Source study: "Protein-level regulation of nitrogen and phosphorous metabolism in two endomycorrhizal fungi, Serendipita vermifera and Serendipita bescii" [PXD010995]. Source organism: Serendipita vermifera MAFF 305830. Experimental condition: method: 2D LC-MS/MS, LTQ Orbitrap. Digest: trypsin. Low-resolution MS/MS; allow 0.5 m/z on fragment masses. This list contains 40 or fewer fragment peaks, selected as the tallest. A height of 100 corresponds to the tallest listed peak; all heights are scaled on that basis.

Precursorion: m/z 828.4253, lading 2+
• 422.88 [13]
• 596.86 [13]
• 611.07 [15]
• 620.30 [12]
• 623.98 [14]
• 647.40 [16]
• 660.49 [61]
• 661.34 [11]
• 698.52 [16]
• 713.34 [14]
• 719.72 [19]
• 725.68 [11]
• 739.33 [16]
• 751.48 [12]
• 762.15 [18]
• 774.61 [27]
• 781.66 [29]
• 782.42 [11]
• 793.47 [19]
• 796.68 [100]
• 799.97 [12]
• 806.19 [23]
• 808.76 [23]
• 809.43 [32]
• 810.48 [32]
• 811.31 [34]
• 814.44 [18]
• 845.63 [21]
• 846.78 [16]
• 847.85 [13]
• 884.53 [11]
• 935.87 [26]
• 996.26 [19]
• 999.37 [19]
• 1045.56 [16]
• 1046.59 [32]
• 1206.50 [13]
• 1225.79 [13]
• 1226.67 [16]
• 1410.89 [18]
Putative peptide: [Gln->pyro-Glu]-QKELESIANPIM[Oxidation]QR (90%)
Modified residues: cyclisation to pyroglutamate on the N-terminus and oxidation on M12 | Calculated mass: 1654.8349 Da | Precursor mass error: +0.7 ppm | Explained intensity: 24% | Backbone bonds with an ion: 5 of 13 | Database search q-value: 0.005 | Source protein: Transcriptional coregulator SSA1 (M408DRAFT_14736, A0A0C2X286) | Residues the ladder does not order: Q1-E5, P10-R14
Peaks accounted for:
y5 660.49
y6 774.61
y7 845.63
y9 1045.56
b6 698.52
b7 811.31
b7-H2O 793.47
y5 isotope 661.34